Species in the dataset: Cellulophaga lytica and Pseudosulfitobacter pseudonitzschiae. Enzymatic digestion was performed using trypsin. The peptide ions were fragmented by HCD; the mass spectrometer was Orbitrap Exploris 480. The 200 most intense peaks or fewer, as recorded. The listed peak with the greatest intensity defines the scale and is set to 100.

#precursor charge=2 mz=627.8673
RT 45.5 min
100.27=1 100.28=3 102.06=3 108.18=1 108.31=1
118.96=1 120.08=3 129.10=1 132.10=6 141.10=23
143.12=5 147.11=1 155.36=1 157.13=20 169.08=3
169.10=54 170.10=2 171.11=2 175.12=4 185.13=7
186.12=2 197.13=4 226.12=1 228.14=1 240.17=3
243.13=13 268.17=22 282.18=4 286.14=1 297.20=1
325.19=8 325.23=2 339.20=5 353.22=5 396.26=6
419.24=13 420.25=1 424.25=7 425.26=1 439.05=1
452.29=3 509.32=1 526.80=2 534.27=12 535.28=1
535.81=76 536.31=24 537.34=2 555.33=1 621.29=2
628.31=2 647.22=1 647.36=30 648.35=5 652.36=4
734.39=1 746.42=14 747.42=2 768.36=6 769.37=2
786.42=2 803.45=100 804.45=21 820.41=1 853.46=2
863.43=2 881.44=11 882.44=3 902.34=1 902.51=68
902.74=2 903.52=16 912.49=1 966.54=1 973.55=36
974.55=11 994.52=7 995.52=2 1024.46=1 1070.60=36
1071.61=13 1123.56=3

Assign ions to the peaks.
175.12: y1; 419.24: y3; 534.27: y4; 647.36: y5; 746.42: y6; 803.45: y7; 902.51: y8; 973.55: y9; 1070.60: y10; 535.81: y10++; 185.13: b2; 282.18: b3; 353.22: b4; 452.29: b5; 786.42: y7-NH3; 526.80: y10-H2O++; 157.13: a2; 141.10: PA-CO internal; 143.12: AV-CO internal; 169.10: PA internal; 171.11: AV internal; 268.17: PAV internal; 325.19: PAVG internal; 537.34: PAVGVL internal; 170.10: PA internal isotope; 420.25: y3 isotope; 535.28: y4 isotope; 536.31: y10++ isotope; 648.35: y5 isotope; 804.45: y7 isotope; 903.52: y8 isotope; 974.55: y9 isotope; 1071.61: y10 isotope

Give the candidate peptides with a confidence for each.
ALPAVGVLDMLR, secure